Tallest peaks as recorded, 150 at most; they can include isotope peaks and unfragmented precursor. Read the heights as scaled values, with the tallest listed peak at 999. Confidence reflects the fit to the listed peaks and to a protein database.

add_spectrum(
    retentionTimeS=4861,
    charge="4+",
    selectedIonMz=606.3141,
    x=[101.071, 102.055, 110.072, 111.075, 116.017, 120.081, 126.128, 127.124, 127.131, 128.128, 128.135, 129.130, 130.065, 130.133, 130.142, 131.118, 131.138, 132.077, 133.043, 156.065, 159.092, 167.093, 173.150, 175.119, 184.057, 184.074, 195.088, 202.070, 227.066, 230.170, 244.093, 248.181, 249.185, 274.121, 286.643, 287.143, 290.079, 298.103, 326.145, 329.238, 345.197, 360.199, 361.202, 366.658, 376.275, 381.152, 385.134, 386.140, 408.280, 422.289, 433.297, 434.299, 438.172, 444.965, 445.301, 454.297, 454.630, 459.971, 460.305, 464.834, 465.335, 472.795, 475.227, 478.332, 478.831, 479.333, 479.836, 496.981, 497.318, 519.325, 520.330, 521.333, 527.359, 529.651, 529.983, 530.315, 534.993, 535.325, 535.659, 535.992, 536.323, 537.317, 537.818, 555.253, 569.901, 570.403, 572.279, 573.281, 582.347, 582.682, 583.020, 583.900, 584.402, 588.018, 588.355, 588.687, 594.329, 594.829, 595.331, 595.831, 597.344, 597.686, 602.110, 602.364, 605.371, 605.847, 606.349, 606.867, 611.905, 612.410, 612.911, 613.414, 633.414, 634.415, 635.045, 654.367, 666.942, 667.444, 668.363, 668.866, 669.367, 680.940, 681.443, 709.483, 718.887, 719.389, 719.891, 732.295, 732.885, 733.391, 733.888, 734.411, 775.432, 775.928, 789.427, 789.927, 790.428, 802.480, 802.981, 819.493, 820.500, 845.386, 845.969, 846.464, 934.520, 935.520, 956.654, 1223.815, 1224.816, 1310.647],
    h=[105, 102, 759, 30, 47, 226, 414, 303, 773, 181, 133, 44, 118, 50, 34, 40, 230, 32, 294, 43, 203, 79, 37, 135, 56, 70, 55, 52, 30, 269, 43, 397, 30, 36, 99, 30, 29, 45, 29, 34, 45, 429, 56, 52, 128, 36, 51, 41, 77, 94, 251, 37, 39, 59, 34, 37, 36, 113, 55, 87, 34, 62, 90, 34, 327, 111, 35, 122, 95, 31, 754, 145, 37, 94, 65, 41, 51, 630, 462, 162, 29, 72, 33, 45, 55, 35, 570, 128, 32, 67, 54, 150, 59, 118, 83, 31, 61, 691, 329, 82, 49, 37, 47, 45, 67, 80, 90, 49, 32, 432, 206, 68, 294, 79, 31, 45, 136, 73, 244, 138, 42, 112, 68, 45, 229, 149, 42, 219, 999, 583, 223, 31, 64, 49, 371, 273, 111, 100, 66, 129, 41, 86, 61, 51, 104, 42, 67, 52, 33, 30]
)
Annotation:
- immonium Q, 101.071
- immonium E, 102.055
- immonium F, 120.081
- reporter ion, 126.128
- reporter ion, 127.124
- reporter ion, 127.131
- reporter ion, 128.128
- reporter ion, 128.135
- reporter ion, 129.130
- reporter ion, 130.133
- reporter ion, 130.142
- reporter ion, 131.138
- immonium C(cam), 133.043
- y1, 175.119
- tag ion, 230.170
- y5++, 286.643
- y5++ M+1, 287.143
- b1, 345.197
- y3, 360.199
- y3 M+1, 361.202
- y6++, 366.658
- b4++, 472.795
- y4, 475.227
- b5++, 537.317
- b5++ M+1, 537.818
- y5-NH3, 555.253
- y5, 572.279
- y5 M+1, 573.281
- b6++, 594.829
- b6++ M+1, 595.331
- b6++ M+2, 595.831
- b7++, 668.363
- b7++ M+1, 668.866
- b7++ M+2, 669.367
- b8++, 732.885
- b8++ M+1, 733.391
- b8++ M+2, 733.888
- b9++, 789.427
- b9++ M+1, 789.927
- b9++ M+2, 790.428
- y7, 845.386
- b10++, 845.969
- b10++ M+1, 846.464
Candidates:
* (tmt)-DLK(tmt)EEDFELLC(cam)PDGQR (confidence 0.99)
Precursor error: +0.9 ppm | Explained intensity: 46% | Backbone bonds with an ion: 12 of 15 | Organism: Canis lupus | Order taken from the database: L2-E4, G14-Q15

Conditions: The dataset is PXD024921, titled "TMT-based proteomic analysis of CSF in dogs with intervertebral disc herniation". The sample was obtained from Canis lupus familiaris. The study profiles cerebrospinal fluid proteins in dogs with intervertebral disc herniation and in healthy control dogs, to find disease-related proteins and pathways. Nine affected and six healthy dogs were labelled with TMT 10-plex across two multiplexed experiments, each including a pooled internal standard. Metabolomics was done separately. Sample conditions: material: cerebrospinal fluid; multiplexed groups: intervertebral disc herniation and healthy control, with pooled internal standard. The enzyme used for digestion was trypsin. The peptides were measured on Q Exactive Plus.